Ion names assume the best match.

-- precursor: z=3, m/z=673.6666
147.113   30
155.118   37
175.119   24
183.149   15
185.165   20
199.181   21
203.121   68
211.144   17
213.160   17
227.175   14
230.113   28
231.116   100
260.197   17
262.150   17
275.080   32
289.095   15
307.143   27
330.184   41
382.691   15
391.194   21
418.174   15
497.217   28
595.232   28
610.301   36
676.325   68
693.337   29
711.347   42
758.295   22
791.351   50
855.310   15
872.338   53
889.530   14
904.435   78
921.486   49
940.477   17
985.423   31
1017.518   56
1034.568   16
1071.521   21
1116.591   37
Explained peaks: 147.11 = y1 | 307.14 = y2 | 595.23 = y4 | 758.30 = y5 | 872.34 = y6 | 985.42 = y7 | 497.22 = b4 | 610.30 = b5 | 711.35 = b6 | 921.49 = b8 | 1034.57 = b9 | 418.17 = y3-NH3 | 855.31 = y6-NH3 | 693.34 = b6-H2O
Proposed peptides:
1. LDHMITPLLLNYC[+57.0215]QC[+57.0215]K: 0.99
Modifications: carbamidomethylation on C13 and carbamidomethylation on C15
Molecular formula: C88H143N23O25S3
Calculated mass: 2017.9788 Da
Matched intensity: 33%
Bond coverage: 10 of 15
From protein: peptidylprolyl isomerase (aip, A0A8C4IUP7)
Organism: Dicentrarchus labrax
Observed mass: 2017.978 Da
Stretches of unproven order: L1-M4, P7-L8, C13-Q14

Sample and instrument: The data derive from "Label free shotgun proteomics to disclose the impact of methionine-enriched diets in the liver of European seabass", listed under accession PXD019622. The sample analysed here came from Dicentrarchus labrax. The sample: material: liver; time: 85 days of feeding. Enzyme used for proteolysis: trypsin. Mass spectrometer used: Q Exactive.